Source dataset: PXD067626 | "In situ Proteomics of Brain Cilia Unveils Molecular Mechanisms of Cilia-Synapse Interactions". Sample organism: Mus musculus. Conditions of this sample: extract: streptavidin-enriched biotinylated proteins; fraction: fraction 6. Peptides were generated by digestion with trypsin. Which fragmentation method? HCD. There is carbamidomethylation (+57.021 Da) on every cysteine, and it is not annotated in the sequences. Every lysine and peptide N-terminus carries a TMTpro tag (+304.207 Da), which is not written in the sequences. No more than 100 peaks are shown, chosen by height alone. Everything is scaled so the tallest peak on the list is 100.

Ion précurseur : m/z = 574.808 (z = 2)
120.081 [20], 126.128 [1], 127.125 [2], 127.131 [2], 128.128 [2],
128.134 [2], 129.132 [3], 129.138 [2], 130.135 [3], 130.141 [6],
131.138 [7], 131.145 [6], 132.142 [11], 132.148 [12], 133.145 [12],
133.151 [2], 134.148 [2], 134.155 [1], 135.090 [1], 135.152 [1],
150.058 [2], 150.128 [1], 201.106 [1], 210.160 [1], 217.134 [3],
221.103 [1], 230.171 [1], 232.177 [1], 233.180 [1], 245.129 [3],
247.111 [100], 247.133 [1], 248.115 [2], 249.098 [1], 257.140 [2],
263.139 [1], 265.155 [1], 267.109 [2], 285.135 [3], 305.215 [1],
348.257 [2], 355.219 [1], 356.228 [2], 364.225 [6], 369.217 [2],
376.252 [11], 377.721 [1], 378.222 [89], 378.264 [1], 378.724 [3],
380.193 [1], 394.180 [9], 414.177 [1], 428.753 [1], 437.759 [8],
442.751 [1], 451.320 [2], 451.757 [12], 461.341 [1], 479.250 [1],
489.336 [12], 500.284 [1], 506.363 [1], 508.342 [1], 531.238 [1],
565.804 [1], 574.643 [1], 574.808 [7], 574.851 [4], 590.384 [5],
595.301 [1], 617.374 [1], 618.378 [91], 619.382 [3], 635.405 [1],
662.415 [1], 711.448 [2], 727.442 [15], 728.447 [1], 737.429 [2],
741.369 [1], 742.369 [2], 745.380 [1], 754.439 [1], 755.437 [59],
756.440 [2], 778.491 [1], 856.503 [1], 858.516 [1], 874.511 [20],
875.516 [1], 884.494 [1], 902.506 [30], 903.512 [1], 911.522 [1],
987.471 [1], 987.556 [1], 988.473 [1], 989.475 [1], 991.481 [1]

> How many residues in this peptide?
Residue count: 7.

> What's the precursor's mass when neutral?
1147.601 Da, i.e. (m/z − 1.00728) × 2.

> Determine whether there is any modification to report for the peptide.
No, none to report.

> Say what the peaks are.
247.111 -> y2, 618.378 -> b3, 378.222 -> b4 2+, 755.437 -> b4, 902.506 -> b5, 120.081 -> Imm-F, 874.511 -> a5, 727.442 -> a4, 489.336 -> b2, 451.757 -> b5 2+, 133.145 -> reporter, 132.148 -> reporter, 132.142 -> reporter, 376.252 -> b1, 394.180 -> y3, 574.808 -> p 2+, 131.138 -> reporter, 130.141 -> reporter, 131.145 -> reporter, 590.384 -> a3, 285.135 -> int(HF), 217.134 -> int(FP-CO), 129.132 -> reporter, 378.724 -> b4 2+ isotope, 619.382 -> b3 isotope, 245.129 -> int(FP), 130.135 -> reporter, 369.217 -> b4-H2O 2+, 128.134 -> reporter, 348.257 -> a1, 134.148 -> reporter, 127.131 -> reporter, 267.109 -> int(EH), 248.115 -> y2 isotope, 128.128 -> reporter, 756.440 -> b4 isotope, 150.058 -> y1, 127.125 -> reporter, 257.140 -> int(HF-CO), 133.151 -> reporter, 129.138 -> reporter, 737.429 -> b4-H2O, 135.152 -> reporter, 500.284 -> b6 2+, 305.215 -> intact tag, 903.512 -> b5 isotope, 134.155 -> reporter, 461.341 -> a2, 875.516 -> a5 isotope, 728.447 -> a4 isotope, 442.751 -> b5-H2O 2+, 884.494 -> b5-H2O, 249.098 -> int(EH-H2O), 126.128 -> reporter, 414.177 -> int(EHF), 380.193 -> int(LEH), 531.238 -> y4, 565.804 -> p-H2O 2+

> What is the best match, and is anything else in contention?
{"ALEHFPM": "almost certain, 99%"}

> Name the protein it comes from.
Glycerol-3-phosphate dehydrogenase, mitochondrial (Gpd2, Q64521), residues 200 to 206; the same sequence is also encoded elsewhere (other genes: 1).

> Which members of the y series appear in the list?
y1, y2, y3 and y4.

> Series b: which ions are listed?
b1, b2, b3, b4, b5 and b6.

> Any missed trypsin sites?
No missed sites.